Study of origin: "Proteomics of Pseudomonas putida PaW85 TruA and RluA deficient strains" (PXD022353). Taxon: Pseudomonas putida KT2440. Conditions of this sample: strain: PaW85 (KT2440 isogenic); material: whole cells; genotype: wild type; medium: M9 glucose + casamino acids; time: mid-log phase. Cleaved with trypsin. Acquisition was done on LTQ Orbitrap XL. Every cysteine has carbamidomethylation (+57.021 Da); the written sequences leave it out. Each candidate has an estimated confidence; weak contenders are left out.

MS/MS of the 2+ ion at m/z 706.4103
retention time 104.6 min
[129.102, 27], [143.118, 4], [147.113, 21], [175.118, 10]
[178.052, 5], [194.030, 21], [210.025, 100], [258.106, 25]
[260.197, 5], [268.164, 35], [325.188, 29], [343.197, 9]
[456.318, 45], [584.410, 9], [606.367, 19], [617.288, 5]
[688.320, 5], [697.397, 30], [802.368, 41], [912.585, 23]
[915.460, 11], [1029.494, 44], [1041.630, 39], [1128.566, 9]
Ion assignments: y(1) +K (147.113), y(2) +L (260.197), y(4) +PV (456.318), y(5) +K (584.410), y(8) +SQI (912.585), y(9) +E (1041.630), y(11) 2+ +GI (606.367), b(3) +EAG (258.106), y(1)-H2O (129.102), p-H2O 2+ (697.397)
Peptide call: EAGIESQIKPVLK, probability 0.99
Molecular formula: C63H110N16O20 | Mass error: -1.5 ppm | Cleavages seen: 8 of 12 | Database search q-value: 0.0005 | Protein's organism: Pseudomonas putida | Neutral mass: 1410.806 Da | Order not fixed by the main ion series: E1-A2, S6-I8, P10-V11
Likely co-fragmented peptide: ATIVNLNASPEER, 2+, precursor 707.37. Ions: y(1) (175.118), y(5) (617.288), y(6) (688.320), y(7) (802.368), y(9) (1029.494), y(10) (1128.566)